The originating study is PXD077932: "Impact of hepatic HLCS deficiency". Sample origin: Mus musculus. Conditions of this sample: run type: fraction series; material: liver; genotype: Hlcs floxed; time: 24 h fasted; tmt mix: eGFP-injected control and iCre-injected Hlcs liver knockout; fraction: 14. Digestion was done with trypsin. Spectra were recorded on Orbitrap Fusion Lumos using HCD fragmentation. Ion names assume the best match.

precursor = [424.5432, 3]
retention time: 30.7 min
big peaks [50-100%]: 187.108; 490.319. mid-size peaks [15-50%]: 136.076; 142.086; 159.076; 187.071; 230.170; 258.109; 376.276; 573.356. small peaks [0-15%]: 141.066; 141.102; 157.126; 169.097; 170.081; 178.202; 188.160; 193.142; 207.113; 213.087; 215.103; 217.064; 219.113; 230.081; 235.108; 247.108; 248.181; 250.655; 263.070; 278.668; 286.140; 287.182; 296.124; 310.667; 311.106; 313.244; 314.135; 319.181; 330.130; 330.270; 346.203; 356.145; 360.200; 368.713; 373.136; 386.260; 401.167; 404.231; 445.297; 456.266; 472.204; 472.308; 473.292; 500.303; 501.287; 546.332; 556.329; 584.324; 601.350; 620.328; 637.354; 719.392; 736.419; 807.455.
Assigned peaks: 376.276 -> y1, 490.319 -> y2, 637.354 -> y3, 319.181 -> y3^2, 215.103 -> b2, 330.130 -> b3, 401.167 -> b4, 472.204 -> b5, 472.308 -> y2-H2O, 473.292 -> y2-NH3, 573.356 -> y3-CH4SO, 620.328 -> y3-NH3, 287.182 -> y3-CH4SO^2, 310.667 -> y3-NH3^2, 736.419 -> y4-CH4SO, 807.455 -> y5-CH4SO, 187.108 -> a2, 159.076 -> internal DA-CO, 187.071 -> internal DA, 207.113 -> internal AY-CO, 235.108 -> internal AY, 258.109 -> internal DAA, 286.140 -> internal VDA, 311.106 -> internal YM(+15.99), 136.076 -> Imm-Y, 230.170 -> tag ion
Likeliest peptide: DVDAAYM(+15.99)NK(+229.16)
ID confidence: near certain
Elemental formula: C51[13C]4H87N12[15N]O19S
Monoisotopic mass: 1270.6066 Da
Mass error: +0.9 ppm
Matched intensity: 78%
Backbone bonds with an ion: 7 of 8
Measured neutral mass: 1270.608 Da